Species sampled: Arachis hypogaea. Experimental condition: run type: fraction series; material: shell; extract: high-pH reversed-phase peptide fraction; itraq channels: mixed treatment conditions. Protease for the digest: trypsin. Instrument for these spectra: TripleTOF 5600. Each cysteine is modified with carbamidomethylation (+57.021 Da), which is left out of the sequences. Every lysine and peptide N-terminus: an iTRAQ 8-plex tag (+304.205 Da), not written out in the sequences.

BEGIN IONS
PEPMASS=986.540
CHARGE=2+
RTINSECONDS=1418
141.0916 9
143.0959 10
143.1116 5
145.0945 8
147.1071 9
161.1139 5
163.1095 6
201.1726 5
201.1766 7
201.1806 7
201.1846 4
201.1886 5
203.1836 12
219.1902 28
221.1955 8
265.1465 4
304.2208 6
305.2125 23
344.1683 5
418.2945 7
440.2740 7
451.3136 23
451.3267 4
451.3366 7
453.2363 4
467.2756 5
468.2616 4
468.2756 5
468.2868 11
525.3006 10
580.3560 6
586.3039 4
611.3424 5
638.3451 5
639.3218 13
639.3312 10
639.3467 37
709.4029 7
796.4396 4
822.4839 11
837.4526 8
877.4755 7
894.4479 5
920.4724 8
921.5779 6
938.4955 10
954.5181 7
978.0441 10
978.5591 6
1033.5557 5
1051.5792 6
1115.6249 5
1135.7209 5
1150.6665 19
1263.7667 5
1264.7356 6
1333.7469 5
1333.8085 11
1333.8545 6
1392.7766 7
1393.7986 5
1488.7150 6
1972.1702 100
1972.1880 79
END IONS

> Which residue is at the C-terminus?
It is lysine (K).

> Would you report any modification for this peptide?
No, nothing to report.

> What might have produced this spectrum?
- YGNPTTIVLEEK (secure, 99%)

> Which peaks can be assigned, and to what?
* 451.3136 = y1
* 580.3560 = y2
* 709.4029 = y3
* 822.4839 = y4
* 921.5779 = y5
* 1333.8085 = y9
* 468.2756 = b1
* 525.3006 = b2
* 639.3467 = b3
* 837.4526 = b5
* 938.4955 = b6
* 1051.5792 = b7
* 1150.6665 = b8
* 1392.7766 = b10
* 920.4724 = b6-H2O
* 1033.5557 = b7-H2O
* 440.2740 = a1
* 611.3424 = a3
* 978.0441 = precursor-NH3^2+
* 305.2125 = tag ion

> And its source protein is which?
plant cystathionine gamma-synthase (Ahy_B04g073227, A0A444ZQ45), residues 197 to 208; number of other genes with the same peptide: 1.

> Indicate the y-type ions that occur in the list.
y1, y2, y3, y4, y5 and y9.

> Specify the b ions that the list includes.
b1, b2, b3, b5, b6, b7, b8 and b10.